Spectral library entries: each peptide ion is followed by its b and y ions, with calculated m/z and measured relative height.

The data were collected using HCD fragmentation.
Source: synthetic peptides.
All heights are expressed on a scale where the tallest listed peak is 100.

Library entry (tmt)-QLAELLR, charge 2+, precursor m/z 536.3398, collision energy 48
175.119 | 100 <y1>
288.203 | 9 <y2>
358.229 | 83 <b1>
401.287 | 19 <y3>
471.313 | 65 <b2>
530.330 | 3 <y4>
542.350 | 70 <b3>
601.367 | 6 <y5>
671.393 | 74 <b4>
714.451 | 9 <y6>
784.477 | 5 <b5>

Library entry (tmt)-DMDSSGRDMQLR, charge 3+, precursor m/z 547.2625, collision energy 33
175.119 | 21 <y1>
288.203 | 3 <y2>
345.197 | 5 <b1>
416.262 | 3 <y3>
438.229 | 2 <y7²⁺>
476.238 | 3 <b2>
489.729 | 4 <b7²⁺>
525.261 | 100 <y9²⁺>
582.775 | 1 <y10²⁺>
591.265 | 49 <b3>
612.763 | 5 <b9²⁺>
648.295 | 11 <y11²⁺>
662.329 | 9 <y5>
676.792 | 21 <b10²⁺>
678.297 | 5 <b4>
733.334 | 12 <b11²⁺>
765.329 | 2 <b5>
822.350 | 2 <b6>

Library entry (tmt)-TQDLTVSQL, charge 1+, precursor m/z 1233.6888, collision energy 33
132.102 | 1 <y1>
331.218 | 13 <b1>
459.276 | 15 <b2>
574.303 | 100 <b3>
687.387 | 45 <b4>
788.435 | 79 <b5>
887.504 | 47 <b6>
974.536 | 23 <b7>
1102.594 | 17 <b8>

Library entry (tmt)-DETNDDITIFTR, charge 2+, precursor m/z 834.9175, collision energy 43
175.119 | 63 <y1>
276.167 | 12 <y2>
345.197 | 51 <b1>
423.235 | 13 <y3>
474.240 | 33 <b2>
536.319 | 10 <y4>
575.287 | 15 <b3>
637.367 | 11 <y5>
689.330 | 15 <b4>
750.451 | 53 <y6>
804.357 | 34 <b5>
865.478 | 32 <y7>
919.384 | 100 <b6>
980.505 | 5 <y8>
1032.468 | 13 <b7>
1094.548 | 3 <y9>
1133.516 | 12 <b8>
1195.595 | 5 <y10>
1324.638 | 8 <y11>

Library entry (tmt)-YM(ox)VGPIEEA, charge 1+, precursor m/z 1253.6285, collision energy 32
348.140 | 5 <y3>
393.234 | 95 <b1>
540.269 | 100 <b2>
558.277 | 21 <y5>
615.298 | 16 <y6>
639.337 | 62 <b3>
696.359 | 57 <b4>
714.367 | 7 <y7>
793.412 | 5 <b5>
861.402 | 2 <y8>
906.496 | 21 <b6>
1035.538 | 21 <b7>
1164.581 | 16 <b8>

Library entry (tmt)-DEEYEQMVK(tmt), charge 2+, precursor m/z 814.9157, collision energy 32
345.197 | 49 <b1>
376.276 | 100 <y1>
474.240 | 31 <b2>
475.344 | 46 <y2>
603.282 | 57 <b3>
606.385 | 32 <y3>
734.443 | 36 <y4>
766.346 | 32 <b4>
863.486 | 26 <y5>
895.388 | 54 <b5>
1023.447 | 63 <b6>
1026.549 | 31 <y6>
1154.487 | 51 <b7>
1253.556 | 46 <b8>
1284.634 | 20 <y8>

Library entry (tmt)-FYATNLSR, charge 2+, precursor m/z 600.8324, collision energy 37
175.119 | 100 <y1>
262.151 | 12 <y2>
375.235 | 8 <y3>
377.239 | 51 <b1>
489.278 | 8 <y4>
540.302 | 42 <b2>
590.326 | 10 <y5>
611.339 | 51 <b3>
661.363 | 27 <y6>
712.387 | 42 <b4>
824.426 | 62 <y7>
826.430 | 96 <b5>
939.514 | 21 <b6>

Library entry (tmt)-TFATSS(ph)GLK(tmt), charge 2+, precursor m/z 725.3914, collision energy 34
331.218 | 58 <b1>
376.276 | 100 <y1>
478.286 | 39 <b2>
489.360 | 17 <y2>
546.381 | 53 <y3>
549.323 | 47 <b3>
650.371 | 40 <b4>
737.403 | 17 <b5>
901.459 | 4 <y6>

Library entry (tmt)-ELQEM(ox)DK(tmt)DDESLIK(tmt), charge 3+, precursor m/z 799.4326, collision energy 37
359.213 | 83 <b1>
376.276 | 100 <y1>
472.297 | 44 <b2>
489.360 | 40 <y2>
600.355 | 43 <b3>
602.444 | 17 <y3>
674.863 | 2 <b7²⁺>
689.476 | 37 <y4>
703.419 | 100 <y8²⁺>
729.398 | 38 <b4>
732.376 | 7 <b8²⁺>
760.932 | 17 <y9²⁺>
789.890 | 14 <b9²⁺>
818.518 | 58 <y5>
834.450 | 3 <y10²⁺>
854.411 | 6 <b10²⁺>
876.433 | 2 <b5>
897.927 | 7 <b11²⁺>
933.545 | 40 <y6>
954.469 | 5 <b12²⁺>
991.460 | 8 <b6>
1011.011 | 7 <b13²⁺>
1019.543 | 4 <y13²⁺>
1048.572 | 16 <y7>

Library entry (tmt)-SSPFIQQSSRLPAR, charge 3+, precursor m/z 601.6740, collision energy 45
175.119 | 86 <y1>
246.156 | 3 <y2>
317.202 | 27 <b1>
343.209 | 30 <y3>
350.217 | 2 <y6²⁺>
404.234 | 100 <b2>
456.293 | 17 <y4>
457.762 | 2 <y8²⁺>
501.287 | 6 <b3>
578.333 | 5 <y10²⁺>
648.355 | 87 <b4>
651.867 | 3 <y11²⁺>
674.365 | 7 <b10²⁺>
700.394 | 8 <y12²⁺>
743.910 | 4 <y13²⁺>
761.440 | 18 <b5>
779.433 | 2 <b12²⁺>
786.458 | 3 <y7>
814.952 | 3 <b13²⁺>
889.498 | 6 <b6>
914.517 | 3 <y8>
1017.557 | 2 <b7>
1042.575 | 3 <y9>
1155.659 | 3 <y10>

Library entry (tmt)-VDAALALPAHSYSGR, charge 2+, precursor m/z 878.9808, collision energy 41
175.119 | 40 <y1>
232.140 | 7 <y2>
319.172 | 6 <y3>
329.239 | 27 <b1>
444.266 | 100 <b2>
482.236 | 12 <y4>
515.303 | 40 <b3>
569.268 | 14 <y5>
586.340 | 95 <b4>
699.424 | 59 <b5>
706.327 | 13 <y6>
770.461 | 75 <b6>
874.417 | 38 <y8>
883.545 | 31 <b7>
987.501 | 9 <y9>
1051.635 | 9 <b9>
1058.538 | 11 <y10>
1313.696 | 18 <y13>
1428.723 | 9 <y14>

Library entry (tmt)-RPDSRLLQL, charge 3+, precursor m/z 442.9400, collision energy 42
132.102 | 33 <y1>
193.639 | 22 <b1²⁺>
260.160 | 8 <y2>
299.679 | 100 <b3²⁺>
343.195 | 8 <b4²⁺>
386.271 | 8 <b1>
421.246 | 20 <b5²⁺>
471.274 | 2 <y8²⁺>
477.788 | 6 <b6²⁺>
483.324 | 2 <b2>
534.330 | 16 <b7²⁺>
598.351 | 16 <b3>
642.430 | 2 <y5>
685.383 | 8 <b4>
729.462 | 18 <y6>
941.541 | 8 <y8>

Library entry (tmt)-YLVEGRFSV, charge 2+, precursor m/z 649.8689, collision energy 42
118.086 | 11 <y1>
205.118 | 36 <y2>
352.187 | 8 <y3>
393.234 | 98 <b1>
474.279 | 42 <b6²⁺>
506.318 | 100 <b2>
508.288 | 4 <y4>
547.813 | 4 <b7²⁺>
565.309 | 65 <y5>
591.329 | 10 <b8²⁺>
605.386 | 80 <b3>
694.352 | 21 <y6>
734.429 | 42 <b4>
791.450 | 20 <b5>
793.420 | 19 <y7>
906.504 | 25 <y8>

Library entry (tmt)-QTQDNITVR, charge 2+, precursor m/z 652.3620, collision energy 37
175.119 | 96 <y1>
274.187 | 5 <y2>
358.229 | 33 <b1>
375.235 | 9 <y3>
459.276 | 18 <b2>
488.319 | 6 <y4>
587.335 | 23 <b3>
602.362 | 100 <y5>
702.362 | 80 <b4>
717.389 | 13 <y6>
816.405 | 95 <b5>
845.448 | 16 <y7>
929.489 | 28 <b6>
946.495 | 52 <y8>
1030.537 | 27 <b7>
1129.605 | 34 <b8>